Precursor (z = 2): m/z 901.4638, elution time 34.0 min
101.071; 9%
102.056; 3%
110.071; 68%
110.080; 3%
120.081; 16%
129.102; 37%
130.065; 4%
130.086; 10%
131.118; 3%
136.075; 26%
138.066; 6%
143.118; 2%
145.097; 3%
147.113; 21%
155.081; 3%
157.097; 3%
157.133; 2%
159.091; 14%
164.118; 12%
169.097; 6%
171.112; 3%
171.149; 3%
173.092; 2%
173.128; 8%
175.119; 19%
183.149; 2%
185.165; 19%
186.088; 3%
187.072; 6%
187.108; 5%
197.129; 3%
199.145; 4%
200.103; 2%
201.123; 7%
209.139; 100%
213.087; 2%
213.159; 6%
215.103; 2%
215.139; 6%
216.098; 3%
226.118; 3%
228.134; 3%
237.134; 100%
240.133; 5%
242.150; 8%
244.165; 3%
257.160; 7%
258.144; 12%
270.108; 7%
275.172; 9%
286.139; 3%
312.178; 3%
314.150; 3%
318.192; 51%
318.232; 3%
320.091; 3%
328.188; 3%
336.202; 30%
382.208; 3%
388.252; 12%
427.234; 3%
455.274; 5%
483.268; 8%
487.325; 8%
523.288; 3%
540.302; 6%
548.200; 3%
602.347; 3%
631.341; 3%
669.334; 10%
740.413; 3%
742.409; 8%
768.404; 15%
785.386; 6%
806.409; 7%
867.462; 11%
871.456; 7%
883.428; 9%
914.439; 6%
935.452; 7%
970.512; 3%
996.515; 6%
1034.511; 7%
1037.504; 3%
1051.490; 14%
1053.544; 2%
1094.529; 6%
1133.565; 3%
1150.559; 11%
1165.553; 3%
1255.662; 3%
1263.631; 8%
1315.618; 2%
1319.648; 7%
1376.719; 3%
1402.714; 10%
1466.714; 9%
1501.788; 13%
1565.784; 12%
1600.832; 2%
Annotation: 147.11 [y1 +K], 275.17 [y2 +Q], 388.25 [y3 +L], 487.33 [y4 +V], 602.35 [y5 +D], 806.41 [y7 +GM(+15.99)], 935.45 [y8 +E], 1034.51 [y9 +V], 1133.57 [y10 +V], 1319.65 [y12 +GE], 1466.71 [y13 +F], 1565.78 [y14 +V], 237.13 [b2 +HV], 336.20 [b3 +V], 483.27 [b4 +F], 540.30 [b5 +G], 669.33 [b6 +E], 768.40 [b7 +V], 867.46 [b8 +V], 996.52 [b9 +E], 1053.54 [b10 +G], 1315.62 [b12 +M(+15.99)D], 129.10 [y1-18], 130.09 [y1-17], 257.16 [y2-18], 258.14 [y2-17], 742.41 [y7-64], 871.46 [y8-64], 1402.71 [y13-64], 1501.79 [y14-64], 318.19 [b3-18], 209.14 [a2], 455.27 [a4], 740.41 [a7], 171.15 [internal-VV-28], 185.17 [internal-VL-28], 187.07 [internal-GE], 187.11 [internal-DV-28], 199.15 [internal-VV], 213.16 [internal-VL], 215.10 [internal-DV], 242.15 [internal-LQ], 286.14 [internal-GEV], 320.09 [internal-GM(+15.99)D], 328.19 [internal-EVV], 101.07 [imm Q], 102.06 [imm E], 110.07 [imm H], 120.08 [imm F]
ID: HVVFGEVVEGM(+15.99)DVLQK (99%)
PTMs: oxidation on M11 | Chemical formula: C80H128N20O25S | Explained intensity: 73% | Bonds covered: 14 of 15

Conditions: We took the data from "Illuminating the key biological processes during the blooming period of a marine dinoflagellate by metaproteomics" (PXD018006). Species: Prorocentrum donghaiense. Recorded for this sample: material: cells (field phytoplankton); setting: coastal sea, dinoflagellate bloom area; extract: tryptic peptides, high-pH reversed-phase fraction. Proteolytic enzyme: trypsin. Instrument used: Q Exactive HF. Fragmentation used: HCD.